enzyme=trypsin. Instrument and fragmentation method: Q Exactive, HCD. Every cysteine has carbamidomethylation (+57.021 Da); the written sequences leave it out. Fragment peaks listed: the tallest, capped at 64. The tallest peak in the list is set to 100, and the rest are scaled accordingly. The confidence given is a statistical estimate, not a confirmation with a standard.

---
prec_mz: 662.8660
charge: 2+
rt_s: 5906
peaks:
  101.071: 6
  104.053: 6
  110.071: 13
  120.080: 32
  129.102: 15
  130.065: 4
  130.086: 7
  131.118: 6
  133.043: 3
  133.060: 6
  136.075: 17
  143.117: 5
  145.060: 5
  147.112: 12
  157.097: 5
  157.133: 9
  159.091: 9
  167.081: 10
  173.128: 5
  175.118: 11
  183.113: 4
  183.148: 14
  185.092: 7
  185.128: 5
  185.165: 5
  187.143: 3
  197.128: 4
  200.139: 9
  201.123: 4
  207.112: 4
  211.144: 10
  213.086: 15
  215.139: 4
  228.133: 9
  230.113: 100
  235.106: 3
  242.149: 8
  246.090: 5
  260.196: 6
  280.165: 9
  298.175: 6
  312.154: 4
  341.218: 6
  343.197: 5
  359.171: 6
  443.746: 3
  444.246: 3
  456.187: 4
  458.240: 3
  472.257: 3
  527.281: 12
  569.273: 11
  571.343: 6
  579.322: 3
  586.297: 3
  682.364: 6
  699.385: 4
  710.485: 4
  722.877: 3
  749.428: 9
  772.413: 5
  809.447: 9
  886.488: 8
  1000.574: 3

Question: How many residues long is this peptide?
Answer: 12 residues in total.

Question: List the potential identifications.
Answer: QVMNLLVPSLPN (confidence 0.95)

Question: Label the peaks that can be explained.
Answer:
a1 101.071
imm M 104.053
y1 133.060
a2 200.139
y2-NH3 213.086
b2 228.133
y2 230.113
int(PSL-H2O) 280.165
int(PSL) 298.175
int(NLL) 341.218
y3 343.197
b3 359.171
b4-NH3 456.187
int(VMNL) 458.240
int(MNLL) 472.257
y5 527.281
b5-NH3 569.273
b5 586.297
b6-NH3 682.364
b6 699.385

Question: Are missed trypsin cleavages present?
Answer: There are none.

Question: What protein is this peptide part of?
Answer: BPI fold-containing family B member 1 (BPIFB1, Q8TDL5, Homo sapiens), residues 183 to 194.

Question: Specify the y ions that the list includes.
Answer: y1, y2, y3 and y5.

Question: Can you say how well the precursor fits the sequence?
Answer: Using the theoretical m/z of 662.8683, one obtains an error of -3.5 ppm.